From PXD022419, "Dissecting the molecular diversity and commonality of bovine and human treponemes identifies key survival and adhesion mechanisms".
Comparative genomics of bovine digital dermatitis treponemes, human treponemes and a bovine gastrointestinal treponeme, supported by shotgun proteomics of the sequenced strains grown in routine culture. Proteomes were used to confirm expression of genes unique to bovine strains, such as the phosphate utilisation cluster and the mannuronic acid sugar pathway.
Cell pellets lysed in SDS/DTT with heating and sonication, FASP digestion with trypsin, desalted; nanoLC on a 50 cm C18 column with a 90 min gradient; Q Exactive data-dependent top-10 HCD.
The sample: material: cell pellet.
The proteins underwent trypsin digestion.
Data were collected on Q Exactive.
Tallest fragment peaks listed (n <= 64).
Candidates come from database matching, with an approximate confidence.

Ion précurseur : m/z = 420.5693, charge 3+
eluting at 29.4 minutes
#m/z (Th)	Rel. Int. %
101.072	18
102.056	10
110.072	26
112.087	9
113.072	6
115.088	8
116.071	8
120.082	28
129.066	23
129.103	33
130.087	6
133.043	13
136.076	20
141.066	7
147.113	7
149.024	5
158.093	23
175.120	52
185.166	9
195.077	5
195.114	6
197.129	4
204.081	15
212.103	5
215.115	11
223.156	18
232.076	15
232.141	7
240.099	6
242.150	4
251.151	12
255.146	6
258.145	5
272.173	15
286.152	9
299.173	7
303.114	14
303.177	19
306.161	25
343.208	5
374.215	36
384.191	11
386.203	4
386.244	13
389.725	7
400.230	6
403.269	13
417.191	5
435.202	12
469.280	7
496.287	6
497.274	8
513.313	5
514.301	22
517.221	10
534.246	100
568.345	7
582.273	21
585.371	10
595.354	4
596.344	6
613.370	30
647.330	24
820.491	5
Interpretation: KSGIQVIC[Carbamidomethyl]AAGR, 0.99
Formula: C52H94N18O16S
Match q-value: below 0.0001
Protein: Uridylate kinase (FUT82_03945, A0A0B7GRS4)
Residues: 197-208
Residues the ladder does not order: K1-I4
Labelled peaks:
y5 534.246
y1 175.120
y4 374.215
b6 613.370
y6 647.330
y1-NH3 158.093
internal-AG 129.066
b5 514.301
y3 303.177
imm Q 101.072
internal-C[Carbamidomethyl]A-CO 204.081
internal-C[Carbamidomethyl]A 232.076
internal-C[Carbamidomethyl]AA 303.114
imm C(cam) 133.043
b4 386.244
y2-NH3 215.115
y5-NH3 517.221
a6 585.371
y3-NH3 286.152
imm R-NH3 112.087
b5-NH3 497.274
internal-GIQ 299.173
y2 232.141
b6-NH3 596.344
b5-H2O 496.287
b3-H2O 255.146
internal-SGI 258.145
b6-H2O 595.354
internal-IQ 242.150
internal-SGIQ 386.203